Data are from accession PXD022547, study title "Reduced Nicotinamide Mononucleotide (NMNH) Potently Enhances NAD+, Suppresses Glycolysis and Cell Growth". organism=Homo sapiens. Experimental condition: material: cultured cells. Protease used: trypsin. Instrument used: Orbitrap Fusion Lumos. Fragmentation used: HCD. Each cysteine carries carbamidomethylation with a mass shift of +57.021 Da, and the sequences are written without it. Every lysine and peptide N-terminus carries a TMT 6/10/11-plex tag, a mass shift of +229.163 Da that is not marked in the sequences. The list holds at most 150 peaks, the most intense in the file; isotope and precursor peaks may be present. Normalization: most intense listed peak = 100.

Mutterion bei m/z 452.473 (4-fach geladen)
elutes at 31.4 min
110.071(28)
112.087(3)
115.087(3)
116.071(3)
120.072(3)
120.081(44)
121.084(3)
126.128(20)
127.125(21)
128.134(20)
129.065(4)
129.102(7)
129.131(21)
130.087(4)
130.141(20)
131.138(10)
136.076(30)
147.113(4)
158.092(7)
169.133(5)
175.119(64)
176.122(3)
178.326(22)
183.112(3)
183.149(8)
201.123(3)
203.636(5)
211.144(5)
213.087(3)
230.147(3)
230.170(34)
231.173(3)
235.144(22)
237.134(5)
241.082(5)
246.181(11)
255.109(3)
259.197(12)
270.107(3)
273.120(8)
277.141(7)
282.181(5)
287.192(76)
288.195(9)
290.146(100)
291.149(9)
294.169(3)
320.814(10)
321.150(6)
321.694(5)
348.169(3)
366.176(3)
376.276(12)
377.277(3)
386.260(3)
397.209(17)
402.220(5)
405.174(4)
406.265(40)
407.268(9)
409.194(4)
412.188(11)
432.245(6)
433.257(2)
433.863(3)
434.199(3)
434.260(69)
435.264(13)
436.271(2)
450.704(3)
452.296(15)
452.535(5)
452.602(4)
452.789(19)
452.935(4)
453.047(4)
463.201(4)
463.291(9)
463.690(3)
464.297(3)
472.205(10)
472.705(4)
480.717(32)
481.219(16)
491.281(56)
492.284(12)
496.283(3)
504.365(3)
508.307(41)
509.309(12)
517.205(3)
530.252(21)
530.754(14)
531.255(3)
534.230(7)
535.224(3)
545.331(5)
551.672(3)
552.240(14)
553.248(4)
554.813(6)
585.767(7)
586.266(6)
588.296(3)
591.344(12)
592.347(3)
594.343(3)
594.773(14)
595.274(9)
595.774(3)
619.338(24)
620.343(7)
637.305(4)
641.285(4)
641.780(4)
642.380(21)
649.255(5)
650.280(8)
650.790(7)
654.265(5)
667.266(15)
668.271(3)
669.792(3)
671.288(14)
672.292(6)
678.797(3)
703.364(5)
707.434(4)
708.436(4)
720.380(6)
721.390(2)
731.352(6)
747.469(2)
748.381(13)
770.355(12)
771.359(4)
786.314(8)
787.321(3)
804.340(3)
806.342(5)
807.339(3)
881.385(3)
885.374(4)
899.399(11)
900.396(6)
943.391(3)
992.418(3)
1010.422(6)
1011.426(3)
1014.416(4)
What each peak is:
175.12  y1
290.15  y2
405.17  y3
552.24  y4
667.27  y5
412.19  y6 2+
480.72  y7 2+
320.81  y7 3+
530.25  y8 2+
594.77  y9 2+
287.19  b1
434.26  b2
491.28  b3
619.34  b4
748.38  b5
158.09  y1-NH3
273.12  y2-NH3
534.23  y4-H2O
649.26  y5-H2O
806.34  y6-NH3
472.21  y7-NH3 2+
585.77  y9-H2O 2+
678.80  y11-NH3 2+
731.35  b5-NH3
259.20  a1
406.27  a2
463.29  a3
591.34  a4
237.13  internal VH
294.17  internal HR
348.17  internal EVH-H2O
366.18  internal EVH
409.19  internal HRD
110.07  imm H
112.09  imm R-NH3
120.08  imm F
230.17  cleaved tag
126.13  tag reporter
127.13  tag reporter
128.13  tag reporter
129.13  tag reporter
130.14  tag reporter
131.14  tag reporter
121.08  imm F isotope
176.12  y1 isotope
231.17  cleaved tag isotope
288.20  b1 isotope
291.15  y2 isotope
321.15  y7 3+ isotope
407.27  a2 isotope
435.26  b2 isotope
436.27  b2 2nd isotope
464.30  a3 isotope
472.71  y7-NH3 2+ isotope
481.22  y7 2+ isotope
492.28  b3 isotope
530.75  y8 2+ isotope
531.26  y8 2+ 2nd isotope
553.25  y4 isotope
586.27  y9-H2O 2+ isotope
592.35  a4 isotope
595.27  y9 2+ isotope
595.77  y9 2+ 2nd isotope
620.34  b4 isotope
668.27  y5 isotope
807.34  y6-NH3 isotope
Possible identities: {"GFGQEVHRDFDDR": "near certain"}
Share of listed intensity explained: 65% | Bonds covered: 12 of 12 | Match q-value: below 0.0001 | Protein match: SR-related and CTD-associated factor 8 (SCAF8, Q9UPN6) | Measured neutral mass: 1805.863 Da | Order taken from the database: none